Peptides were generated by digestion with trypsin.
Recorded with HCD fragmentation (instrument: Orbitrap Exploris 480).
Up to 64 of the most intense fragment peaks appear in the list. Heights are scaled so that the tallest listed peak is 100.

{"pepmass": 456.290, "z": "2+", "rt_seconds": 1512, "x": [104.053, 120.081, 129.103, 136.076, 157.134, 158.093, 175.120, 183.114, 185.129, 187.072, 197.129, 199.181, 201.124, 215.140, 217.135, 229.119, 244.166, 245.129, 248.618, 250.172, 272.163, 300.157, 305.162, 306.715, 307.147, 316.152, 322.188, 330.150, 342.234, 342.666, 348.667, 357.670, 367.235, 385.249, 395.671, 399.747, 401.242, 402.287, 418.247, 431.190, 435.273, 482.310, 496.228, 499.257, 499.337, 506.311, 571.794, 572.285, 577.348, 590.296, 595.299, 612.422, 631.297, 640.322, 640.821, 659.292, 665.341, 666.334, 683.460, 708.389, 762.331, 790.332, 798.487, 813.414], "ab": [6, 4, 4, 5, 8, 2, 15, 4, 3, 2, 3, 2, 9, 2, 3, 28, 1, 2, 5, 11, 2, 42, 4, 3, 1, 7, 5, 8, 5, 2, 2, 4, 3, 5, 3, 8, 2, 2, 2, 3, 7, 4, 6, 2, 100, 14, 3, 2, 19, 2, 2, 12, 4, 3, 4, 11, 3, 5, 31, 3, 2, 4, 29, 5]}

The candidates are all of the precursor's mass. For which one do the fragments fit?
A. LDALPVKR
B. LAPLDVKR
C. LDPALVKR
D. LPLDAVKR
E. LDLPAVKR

Result: A, LDALPVKR. Matched b and y ions per candidate: 12 for A, 5 for B, 7 for C, 4 for D and 7 for E.

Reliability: very strong, 99%
Identified fragments: 175.120: y1, 402.287: y3, 499.337: y4, 250.172: y4 2+, 612.422: y5, 306.715: y5 2+, 683.460: y6, 342.234: y6 2+, 798.487: y7, 399.747: y7 2+, 229.119: b2, 300.157: b3, 158.093: y1-NH3, 482.310: y4-NH3, 201.124: a2, 272.163: a3, 157.134: int. AL-CO, 185.129: int. AL, 187.072: int. DA, 197.129: int. PV